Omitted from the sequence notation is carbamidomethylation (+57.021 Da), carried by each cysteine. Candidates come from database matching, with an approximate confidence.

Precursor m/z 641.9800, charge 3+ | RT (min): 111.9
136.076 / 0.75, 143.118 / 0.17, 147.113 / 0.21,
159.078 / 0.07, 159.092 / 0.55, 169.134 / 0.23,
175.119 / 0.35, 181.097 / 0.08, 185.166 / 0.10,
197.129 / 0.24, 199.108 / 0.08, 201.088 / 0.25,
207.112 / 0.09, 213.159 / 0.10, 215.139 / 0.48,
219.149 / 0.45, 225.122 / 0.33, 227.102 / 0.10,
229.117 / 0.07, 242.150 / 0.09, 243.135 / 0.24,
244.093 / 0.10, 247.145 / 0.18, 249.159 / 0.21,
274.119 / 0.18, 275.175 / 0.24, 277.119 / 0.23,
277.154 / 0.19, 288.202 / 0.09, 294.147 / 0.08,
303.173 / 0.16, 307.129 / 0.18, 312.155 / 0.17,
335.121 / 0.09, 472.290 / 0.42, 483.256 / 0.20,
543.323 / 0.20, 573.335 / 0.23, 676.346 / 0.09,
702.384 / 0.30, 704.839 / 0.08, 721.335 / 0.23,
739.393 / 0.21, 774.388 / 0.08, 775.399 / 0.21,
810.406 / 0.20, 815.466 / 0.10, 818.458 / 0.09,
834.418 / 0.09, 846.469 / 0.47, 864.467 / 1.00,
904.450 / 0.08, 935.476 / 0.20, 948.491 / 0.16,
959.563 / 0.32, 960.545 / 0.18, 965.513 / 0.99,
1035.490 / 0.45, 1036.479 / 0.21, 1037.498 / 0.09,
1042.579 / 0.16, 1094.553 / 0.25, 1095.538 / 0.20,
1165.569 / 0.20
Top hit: [+42.0106]-LSSWDQAETPGHTPSLR
Reliability: 0.99
Calculated monoisotopic mass: 1922.9123 Da
Precursor mass error: +3.1 ppm
Cleavages seen: 9 of 16
Taxon: Homo sapiens
Precursor neutral mass: 1922.918 Da
Assigned peaks: y(1) 175.119; y(2) 288.202; y(4) 472.290; y(5) 573.335; y(8) 864.467; y(9) 965.513; y(9)^2 483.256; y(10) 1094.553; y(13)^2 704.839; b(2) 243.135; y(8)-H2O 846.469; y(9)-NH3 948.491; b(2)-H2O 225.122; b(3)-H2O 312.155; a(2) 215.139; internal-TP-H2O 181.097; internal-TP 199.108; internal-AE 201.088; internal-DQ 244.093; internal-SW 274.119; imm. W 159.092

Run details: The biological material was derived from Homo sapiens. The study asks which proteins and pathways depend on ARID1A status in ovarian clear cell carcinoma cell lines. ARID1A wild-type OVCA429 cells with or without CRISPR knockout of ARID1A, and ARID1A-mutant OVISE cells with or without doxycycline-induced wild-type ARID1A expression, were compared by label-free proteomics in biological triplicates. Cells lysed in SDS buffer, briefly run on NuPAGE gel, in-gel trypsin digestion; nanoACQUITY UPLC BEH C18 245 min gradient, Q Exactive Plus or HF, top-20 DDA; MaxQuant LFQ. Sample details: strain: OVISE; material: cultured cells; genotype: ARID1A mutant with tet-inducible wild-type ARID1A; treatment: vehicle (DMSO); time: 96 h; medium: RPMI 1640 with 10% fetal calf serum. The digestion used trypsin. The fragments were produced by HCD.